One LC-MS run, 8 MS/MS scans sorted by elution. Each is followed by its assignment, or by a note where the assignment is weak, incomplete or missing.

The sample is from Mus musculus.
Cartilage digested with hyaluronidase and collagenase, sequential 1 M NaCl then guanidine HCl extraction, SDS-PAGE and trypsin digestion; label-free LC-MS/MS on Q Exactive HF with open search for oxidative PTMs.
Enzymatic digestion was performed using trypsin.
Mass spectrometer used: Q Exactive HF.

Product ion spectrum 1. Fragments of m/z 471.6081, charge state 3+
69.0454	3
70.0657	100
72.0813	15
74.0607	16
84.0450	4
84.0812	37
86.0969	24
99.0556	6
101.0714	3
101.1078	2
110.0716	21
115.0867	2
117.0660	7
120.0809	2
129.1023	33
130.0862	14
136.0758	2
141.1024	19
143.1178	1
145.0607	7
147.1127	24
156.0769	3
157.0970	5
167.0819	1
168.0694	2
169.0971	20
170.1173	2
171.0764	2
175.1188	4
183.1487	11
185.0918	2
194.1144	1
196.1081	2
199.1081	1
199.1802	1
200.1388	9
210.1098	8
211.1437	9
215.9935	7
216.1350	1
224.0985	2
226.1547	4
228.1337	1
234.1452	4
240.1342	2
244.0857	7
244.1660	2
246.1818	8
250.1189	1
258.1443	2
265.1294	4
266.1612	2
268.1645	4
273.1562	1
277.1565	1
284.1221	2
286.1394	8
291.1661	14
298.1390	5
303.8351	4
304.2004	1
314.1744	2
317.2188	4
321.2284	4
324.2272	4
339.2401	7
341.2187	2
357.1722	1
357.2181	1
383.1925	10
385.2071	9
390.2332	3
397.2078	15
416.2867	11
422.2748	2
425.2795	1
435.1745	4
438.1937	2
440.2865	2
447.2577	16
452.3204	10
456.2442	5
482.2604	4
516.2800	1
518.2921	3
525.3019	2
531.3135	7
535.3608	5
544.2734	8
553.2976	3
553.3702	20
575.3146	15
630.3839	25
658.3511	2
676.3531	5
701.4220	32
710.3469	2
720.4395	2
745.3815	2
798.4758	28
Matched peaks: 147.1127 -> y1+ | 74.0607 -> y1++ | 234.1452 -> y2+ | 291.1661 -> y3+ | 390.2332 -> y4+ | 447.2577 -> y5+ | 518.2921 -> y6+ | 575.3146 -> y7+ | 676.3531 -> y8+ | 226.1547 -> b2+ | 339.2401 -> b3+ | 452.3204 -> b4+ | 553.3702 -> b5+ | 129.1023 -> y1-H2O+ | 130.0862 -> y1-NH3+ | 216.1350 -> y2-H2O+ | 273.1562 -> y3-H2O+ | 658.3511 -> y8-H2O+ | 745.3815 -> y9-H2O+ | 321.2284 -> b3-H2O+ | 535.3608 -> b5-H2O+ | 720.4395 -> b7-NH3+ | 101.1078 -> a1+ | 228.1337 -> int AGV | 286.1394 -> int TPS | 324.2272 -> int PIL | 70.0657 -> Imm-P | 72.0813 -> Imm-V | 84.0812 -> Imm-K-NH3 | 86.0969 -> Imm-L/I
Candidates, best first:
1. KPILTPSTGAGVGSK: almost certain
Precursor error: -0.7 ppm
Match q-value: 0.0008
Taxon: Mus musculus
Neutral mass: 1411.802 Da
Specificity: one end was not made by the enzyme

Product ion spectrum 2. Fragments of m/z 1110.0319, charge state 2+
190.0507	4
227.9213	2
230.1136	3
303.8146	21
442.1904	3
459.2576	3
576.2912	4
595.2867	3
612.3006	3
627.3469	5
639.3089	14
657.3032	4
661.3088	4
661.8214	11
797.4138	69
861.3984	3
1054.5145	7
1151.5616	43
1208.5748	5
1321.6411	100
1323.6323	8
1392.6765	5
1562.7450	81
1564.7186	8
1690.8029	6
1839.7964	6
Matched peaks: 459.2576 -> y5+ | 627.3469 -> y7+ | 797.4138 -> y9+ | 1054.5145 -> y12+ | 1151.5616 -> y13+ | 576.2912 -> y13++ | 1208.5748 -> y14+ | 1321.6411 -> y15+ | 1392.6765 -> y16+ | 1562.7450 -> y18+ | 1690.8029 -> y20+ | 639.3089 -> b8-H2O+ | 230.1136 -> int TGA
Candidates, best first:
1. GETGALGAP(ox)GAP(ox)GPP(ox)GSP(ox)GPAGPTGK: about even
Neutral mass: 2218.049 Da

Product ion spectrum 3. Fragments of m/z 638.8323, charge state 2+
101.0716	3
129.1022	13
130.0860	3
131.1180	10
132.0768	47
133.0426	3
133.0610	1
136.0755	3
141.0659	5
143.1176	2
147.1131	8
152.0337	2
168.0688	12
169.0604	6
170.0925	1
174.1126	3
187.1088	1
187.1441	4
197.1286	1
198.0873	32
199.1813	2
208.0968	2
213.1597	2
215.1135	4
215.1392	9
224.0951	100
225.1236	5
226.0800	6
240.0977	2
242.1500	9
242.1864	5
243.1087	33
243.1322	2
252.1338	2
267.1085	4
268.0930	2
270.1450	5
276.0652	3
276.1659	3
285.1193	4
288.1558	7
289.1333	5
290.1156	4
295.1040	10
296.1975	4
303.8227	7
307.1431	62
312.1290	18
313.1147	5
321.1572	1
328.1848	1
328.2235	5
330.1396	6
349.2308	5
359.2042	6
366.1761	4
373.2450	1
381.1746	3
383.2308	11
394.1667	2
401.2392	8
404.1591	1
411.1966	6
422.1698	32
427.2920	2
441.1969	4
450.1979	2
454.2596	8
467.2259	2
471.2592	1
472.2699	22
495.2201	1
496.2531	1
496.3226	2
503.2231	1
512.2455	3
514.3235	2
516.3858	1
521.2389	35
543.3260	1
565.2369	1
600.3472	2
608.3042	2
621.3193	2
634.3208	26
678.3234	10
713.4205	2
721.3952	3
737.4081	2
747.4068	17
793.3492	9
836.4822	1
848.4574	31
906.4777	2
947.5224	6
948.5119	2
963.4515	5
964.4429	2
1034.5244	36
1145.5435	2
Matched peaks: 147.1131 -> y1+ | 307.1431 -> y2+ | 422.1698 -> y3+ | 521.2389 -> y4+ | 634.3208 -> y5+ | 747.4068 -> y6+ | 848.4574 -> y7+ | 947.5224 -> y8+ | 243.1087 -> b2+ | 330.1396 -> b3+ | 129.1022 -> y1-H2O+ | 130.0860 -> y1-NH3+ | 289.1333 -> y2-H2O+ | 290.1156 -> y2-NH3+ | 404.1591 -> y3-H2O+ | 503.2231 -> y4-H2O+ | 226.0800 -> b2-NH3+ | 312.1290 -> b3-H2O+ | 313.1147 -> b3-NH3+ | 411.1966 -> b4-H2O+ | 512.2455 -> b5-H2O+ | 215.1135 -> a2+ | 270.1450 -> int SVT-H2O | 288.1558 -> int SVT | 328.1848 -> int IVD | 328.2235 -> int TLI | 401.2392 -> int SVTL | 427.2920 -> int VTLI | 101.0716 -> Imm-Q | 133.0426 -> Imm-C(cam)
Candidates, best first:
1. (cam)-GQSVTLIVDC(cam)K: more likely than not
Neutral mass: 1275.650 Da

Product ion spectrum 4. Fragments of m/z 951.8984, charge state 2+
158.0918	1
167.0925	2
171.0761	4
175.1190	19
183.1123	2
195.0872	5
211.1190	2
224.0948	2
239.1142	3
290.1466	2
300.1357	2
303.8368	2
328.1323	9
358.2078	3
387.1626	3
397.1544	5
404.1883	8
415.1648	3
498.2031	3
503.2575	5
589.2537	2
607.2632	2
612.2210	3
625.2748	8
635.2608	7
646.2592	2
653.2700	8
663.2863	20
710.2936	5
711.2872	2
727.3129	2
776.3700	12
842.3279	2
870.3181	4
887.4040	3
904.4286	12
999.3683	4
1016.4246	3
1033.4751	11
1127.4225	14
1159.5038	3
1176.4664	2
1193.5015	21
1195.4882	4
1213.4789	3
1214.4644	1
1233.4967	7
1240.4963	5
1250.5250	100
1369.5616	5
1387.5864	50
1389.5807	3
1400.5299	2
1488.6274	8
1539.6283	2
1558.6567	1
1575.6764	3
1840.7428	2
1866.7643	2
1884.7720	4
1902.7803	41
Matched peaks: 175.1190 -> y1+ | 290.1466 -> y2+ | 404.1883 -> y3+ | 503.2575 -> y4+ | 663.2863 -> y5+ | 776.3700 -> y6+ | 904.4286 -> y7+ | 1033.4751 -> y8+ | 1193.5015 -> y9+ | 1250.5250 -> y10+ | 1387.5864 -> y11+ | 1488.6274 -> y12+ | 1575.6764 -> y13+ | 328.1323 -> b3+ | 415.1648 -> b4+ | 653.2700 -> b6+ | 710.2936 -> b7+ | 870.3181 -> b8+ | 999.3683 -> b9+ | 1127.4225 -> b10+ | 1240.4963 -> b11+ | 1400.5299 -> b12+ | 158.0918 -> y1-NH3+ | 387.1626 -> y3-NH3+ | 646.2592 -> y5-NH3+ | 887.4040 -> y7-NH3+ | 1176.4664 -> y9-NH3+ | 1233.4967 -> y10-NH3+ | 1369.5616 -> y11-H2O+ | 397.1544 -> b4-H2O+ | 498.2031 -> b5-H2O+ | 635.2608 -> b6-H2O+ | 300.1357 -> a3+ | 625.2748 -> a6+ | 842.3279 -> a8+ | 1902.7803 -> parent+ | 167.0925 -> int HG-CO | 195.0872 -> int HG | 211.1190 -> int TH-CO | 239.1142 -> int TH
Candidates, best first:
1. C(pyrocam)ALSTHGC(cam)EQIC(cam)VNDR: more likely than not
Neutral mass: 1901.782 Da

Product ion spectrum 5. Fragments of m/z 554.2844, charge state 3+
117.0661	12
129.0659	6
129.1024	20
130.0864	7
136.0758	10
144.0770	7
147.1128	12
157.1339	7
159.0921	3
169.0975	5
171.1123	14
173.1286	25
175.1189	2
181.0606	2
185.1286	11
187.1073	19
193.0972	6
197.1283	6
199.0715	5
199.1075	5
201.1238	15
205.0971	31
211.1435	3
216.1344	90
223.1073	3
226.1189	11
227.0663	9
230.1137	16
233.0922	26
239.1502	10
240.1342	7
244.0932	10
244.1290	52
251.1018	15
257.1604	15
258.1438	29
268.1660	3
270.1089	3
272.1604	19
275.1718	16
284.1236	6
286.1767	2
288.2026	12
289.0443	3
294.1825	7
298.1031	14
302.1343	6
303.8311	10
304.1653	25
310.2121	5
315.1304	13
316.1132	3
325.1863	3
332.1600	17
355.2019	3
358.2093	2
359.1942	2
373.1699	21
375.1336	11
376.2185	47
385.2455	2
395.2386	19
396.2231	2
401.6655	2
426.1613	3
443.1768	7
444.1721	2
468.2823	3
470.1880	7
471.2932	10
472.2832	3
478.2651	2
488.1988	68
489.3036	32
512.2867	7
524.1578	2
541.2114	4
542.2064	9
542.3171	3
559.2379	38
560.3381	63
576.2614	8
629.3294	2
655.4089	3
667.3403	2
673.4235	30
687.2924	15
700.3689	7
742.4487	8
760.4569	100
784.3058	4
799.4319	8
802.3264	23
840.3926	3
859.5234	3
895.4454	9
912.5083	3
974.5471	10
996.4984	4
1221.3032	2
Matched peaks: 147.1128 -> y1+ | 275.1718 -> y2+ | 376.2185 -> y3+ | 489.3036 -> y4+ | 560.3381 -> y5+ | 673.4235 -> y6+ | 760.4569 -> y7+ | 859.5234 -> y8+ | 974.5471 -> y9+ | 244.1290 -> b2+ | 373.1699 -> b3+ | 488.1988 -> b4+ | 559.2379 -> b5+ | 687.2924 -> b6+ | 802.3264 -> b7+ | 129.1024 -> y1-H2O+ | 130.0864 -> y1-NH3+ | 257.1604 -> y2-H2O+ | 258.1438 -> y2-NH3+ | 358.2093 -> y3-H2O+ | 359.1942 -> y3-NH3+ | 471.2932 -> y4-H2O+ | 272.1604 -> y5-NH3++ | 655.4089 -> y6-H2O+ | 742.4487 -> y7-H2O+ | 226.1189 -> b2-H2O+ | 470.1880 -> b4-H2O+ | 784.3058 -> b7-H2O+ | 117.0661 -> a1+ | 216.1344 -> a2+ | 157.1339 -> int LA-CO | 169.0975 -> int VS-H2O | 173.1286 -> int SL-CO | 185.1286 -> int LA | 187.1073 -> int VS | 201.1238 -> int SL | 230.1137 -> int TQ | 244.0932 -> int QD | 268.1660 -> int ALT-H2O | 284.1236 -> int DVS-H2O | 286.1767 -> int ALT | 298.1031 -> int EDA-H2O | 302.1343 -> int DVS | 315.1304 -> int DAQ | 316.1132 -> int EDA | 385.2455 -> int SLAL | 444.1721 -> int EDAQ
Candidates, best first:
1. (cam)-SVEDAQDVSLALTQK: more likely than not
Neutral mass: 1659.831 Da

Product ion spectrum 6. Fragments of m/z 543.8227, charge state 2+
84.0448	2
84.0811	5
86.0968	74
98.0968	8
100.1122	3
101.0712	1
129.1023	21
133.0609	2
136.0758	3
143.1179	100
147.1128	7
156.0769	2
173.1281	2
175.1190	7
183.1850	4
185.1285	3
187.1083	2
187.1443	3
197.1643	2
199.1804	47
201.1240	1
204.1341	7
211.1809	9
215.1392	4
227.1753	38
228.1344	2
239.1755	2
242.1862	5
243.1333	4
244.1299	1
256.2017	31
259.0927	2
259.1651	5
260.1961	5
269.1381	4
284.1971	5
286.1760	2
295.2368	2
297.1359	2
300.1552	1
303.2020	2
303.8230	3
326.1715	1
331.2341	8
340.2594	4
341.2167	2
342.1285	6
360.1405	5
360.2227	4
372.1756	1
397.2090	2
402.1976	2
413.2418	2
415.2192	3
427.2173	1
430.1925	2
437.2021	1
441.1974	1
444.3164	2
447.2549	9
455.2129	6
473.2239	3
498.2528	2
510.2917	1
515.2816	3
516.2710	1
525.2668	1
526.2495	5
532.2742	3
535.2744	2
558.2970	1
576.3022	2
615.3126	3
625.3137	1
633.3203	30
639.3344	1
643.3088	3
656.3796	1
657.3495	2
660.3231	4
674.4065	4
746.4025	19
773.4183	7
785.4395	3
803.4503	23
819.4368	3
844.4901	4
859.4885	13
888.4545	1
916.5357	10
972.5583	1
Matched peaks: 147.1128 -> y1+ | 260.1961 -> y2+ | 331.2341 -> y3+ | 444.3164 -> y4+ | 674.4065 -> y6+ | 803.4503 -> y7+ | 916.5357 -> y8+ | 284.1971 -> b2+ | 413.2418 -> b3+ | 129.1023 -> y1-H2O+ | 242.1862 -> y2-H2O+ | 785.4395 -> y7-H2O+ | 625.3137 -> b5-H2O+ | 143.1179 -> a1+ | 256.2017 -> a2+ | 185.1285 -> int LA | 187.1443 -> int TL-CO | 215.1392 -> int TL | 243.1333 -> int IE | 259.0927 -> int EE | 286.1760 -> int TLA | 342.1285 -> int EET-H2O | 360.1405 -> int EET | 372.1756 -> int IEE | 415.2192 -> int ETLA | 473.2239 -> int IEET | 84.0448 -> Imm-E-H2O | 84.0811 -> Imm-K-NH3 | 86.0968 -> Imm-L/I
Candidates, best first:
1. (cam)-IIEETLALK: more likely than not
Neutral mass: 1085.631 Da

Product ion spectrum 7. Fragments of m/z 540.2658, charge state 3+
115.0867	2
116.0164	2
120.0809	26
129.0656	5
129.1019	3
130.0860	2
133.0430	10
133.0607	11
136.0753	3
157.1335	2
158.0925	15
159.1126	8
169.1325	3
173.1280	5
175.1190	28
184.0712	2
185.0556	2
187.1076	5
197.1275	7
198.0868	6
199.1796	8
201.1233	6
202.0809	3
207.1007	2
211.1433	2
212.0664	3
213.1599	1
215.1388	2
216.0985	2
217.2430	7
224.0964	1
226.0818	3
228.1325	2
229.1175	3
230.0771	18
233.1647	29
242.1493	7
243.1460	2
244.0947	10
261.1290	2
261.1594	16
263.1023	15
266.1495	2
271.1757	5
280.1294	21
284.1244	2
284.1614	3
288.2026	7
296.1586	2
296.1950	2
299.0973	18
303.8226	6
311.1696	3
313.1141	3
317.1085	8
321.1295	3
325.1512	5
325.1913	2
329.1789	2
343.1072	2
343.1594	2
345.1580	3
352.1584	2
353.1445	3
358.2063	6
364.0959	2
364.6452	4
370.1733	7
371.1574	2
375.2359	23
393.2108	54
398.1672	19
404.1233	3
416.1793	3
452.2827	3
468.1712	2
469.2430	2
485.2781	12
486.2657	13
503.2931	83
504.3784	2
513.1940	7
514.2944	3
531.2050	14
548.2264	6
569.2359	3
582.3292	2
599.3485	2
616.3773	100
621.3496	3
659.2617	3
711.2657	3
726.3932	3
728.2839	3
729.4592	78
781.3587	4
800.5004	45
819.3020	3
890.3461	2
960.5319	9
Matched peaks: 175.1190 -> y1+ | 288.2026 -> y2+ | 375.2359 -> y3+ | 503.2931 -> y4+ | 616.3773 -> y5+ | 729.4592 -> y6+ | 800.5004 -> y7+ | 960.5319 -> y8+ | 230.0771 -> b2+ | 317.1085 -> b3+ | 416.1793 -> b4+ | 531.2050 -> b5+ | 659.2617 -> b6+ | 819.3020 -> b7+ | 158.0925 -> y1-NH3+ | 271.1757 -> y2-NH3+ | 358.2063 -> y3-NH3+ | 485.2781 -> y4-H2O+ | 486.2657 -> y4-NH3+ | 243.1460 -> y4-H2O++ | 599.3485 -> y5-NH3+ | 212.0664 -> b2-H2O+ | 299.0973 -> b3-H2O+ | 398.1672 -> b4-H2O+ | 513.1940 -> b5-H2O+ | 202.0809 -> a2+ | 159.1126 -> int SV-CO | 173.1280 -> int SI-CO | 187.1076 -> int SV | 198.0868 -> int QS-H2O | 201.1233 -> int SI | 216.0985 -> int QS | 242.1493 -> int IQ | 244.0947 -> int DQ | 343.1594 -> int VDQ | 345.1580 -> int C(cam)AL | 404.1233 -> int DQC(cam) | 133.0430 -> Imm-C(cam)
Candidates, best first:
1. (cam)-GDSVDQC(cam)ALIQSIR: more likely than not
Neutral mass: 1617.776 Da

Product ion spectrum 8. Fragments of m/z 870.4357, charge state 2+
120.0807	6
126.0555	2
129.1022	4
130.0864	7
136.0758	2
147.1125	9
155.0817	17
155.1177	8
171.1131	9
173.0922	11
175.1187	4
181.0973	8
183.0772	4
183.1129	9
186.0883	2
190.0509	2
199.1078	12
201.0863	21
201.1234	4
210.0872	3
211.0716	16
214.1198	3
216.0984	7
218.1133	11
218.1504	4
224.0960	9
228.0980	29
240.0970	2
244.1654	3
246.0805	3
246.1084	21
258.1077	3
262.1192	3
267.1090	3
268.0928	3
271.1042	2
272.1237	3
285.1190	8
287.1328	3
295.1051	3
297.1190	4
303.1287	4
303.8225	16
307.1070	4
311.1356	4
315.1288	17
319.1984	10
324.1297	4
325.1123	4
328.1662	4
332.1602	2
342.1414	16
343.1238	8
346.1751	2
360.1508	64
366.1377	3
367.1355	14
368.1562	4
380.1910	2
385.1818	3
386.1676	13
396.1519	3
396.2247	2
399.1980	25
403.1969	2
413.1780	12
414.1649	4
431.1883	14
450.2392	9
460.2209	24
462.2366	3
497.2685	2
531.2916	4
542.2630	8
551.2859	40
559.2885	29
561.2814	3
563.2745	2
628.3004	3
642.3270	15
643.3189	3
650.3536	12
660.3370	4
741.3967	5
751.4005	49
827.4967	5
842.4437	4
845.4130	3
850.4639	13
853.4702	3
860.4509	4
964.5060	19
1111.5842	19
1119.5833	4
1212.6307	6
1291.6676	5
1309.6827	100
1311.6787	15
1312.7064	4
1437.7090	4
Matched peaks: 147.1125 -> y1+ | 218.1504 -> y2+ | 319.1984 -> y3+ | 450.2392 -> y4+ | 551.2859 -> y5+ | 650.3536 -> y6+ | 751.4005 -> y7+ | 850.4639 -> y8+ | 964.5060 -> y9+ | 1111.5842 -> y10+ | 1212.6307 -> y11+ | 1309.6827 -> y12+ | 246.1084 -> b2+ | 303.1287 -> b3+ | 360.1508 -> b4+ | 431.1883 -> b5+ | 129.1022 -> y1-H2O+ | 130.0864 -> y1-NH3+ | 201.1234 -> y2-NH3+ | 1291.6676 -> y12-H2O+ | 228.0980 -> b2-H2O+ | 285.1190 -> b3-H2O+ | 342.1414 -> b4-H2O+ | 413.1780 -> b5-H2O+ | 218.1133 -> a2+ | 155.0817 -> int TA-H2O | 171.1131 -> int PT-CO | 173.0922 -> int TA | 181.0973 -> int PT-H2O | 186.0883 -> int GGA | 199.1078 -> int PT | 214.1198 -> int NV | 216.0984 -> int TGG | 262.1192 -> int FN | 287.1328 -> int TGGA | 328.1662 -> int PTF-H2O | 346.1751 -> int PTF | 460.2209 -> int PTFN | 462.2366 -> int TFNV | 559.2885 -> int PTFNV | 660.3370 -> int PTFNVT | 120.0807 -> Imm-F
Candidates, best first:
1. (cam)-STGGAPTFNVTVTMTAK: more likely than not
Neutral mass: 1738.857 Da